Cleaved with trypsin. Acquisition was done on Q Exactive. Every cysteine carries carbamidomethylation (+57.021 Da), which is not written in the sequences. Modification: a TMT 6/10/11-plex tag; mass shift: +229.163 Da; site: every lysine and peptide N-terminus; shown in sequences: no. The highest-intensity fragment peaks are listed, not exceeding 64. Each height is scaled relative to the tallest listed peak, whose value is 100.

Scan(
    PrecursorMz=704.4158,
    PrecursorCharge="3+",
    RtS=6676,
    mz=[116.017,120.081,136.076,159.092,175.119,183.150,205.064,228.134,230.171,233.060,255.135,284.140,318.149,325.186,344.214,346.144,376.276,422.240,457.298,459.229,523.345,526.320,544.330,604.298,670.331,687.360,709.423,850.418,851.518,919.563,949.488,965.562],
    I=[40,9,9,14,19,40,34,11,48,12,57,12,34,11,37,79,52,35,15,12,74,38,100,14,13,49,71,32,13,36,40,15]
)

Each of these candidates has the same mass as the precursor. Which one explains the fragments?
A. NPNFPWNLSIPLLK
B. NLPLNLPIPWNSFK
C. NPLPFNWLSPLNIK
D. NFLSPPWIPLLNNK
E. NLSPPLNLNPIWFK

E fits best.

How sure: 99%
Interpreted peaks: 376.28 -> y1+ | 523.35 -> y2+ | 709.42 -> y3+ | 919.56 -> y5+ | 344.21 -> b1+ | 457.30 -> b2+ | 544.33 -> b3+ | 851.52 -> b6+ | 965.56 -> b7+ | 526.32 -> b3-H2O+ | 228.13 -> int. LN | 325.19 -> int. PLN | 422.24 -> int. PPLN | 120.08 -> immonium F | 159.09 -> immonium W | 230.17 -> cleaved tag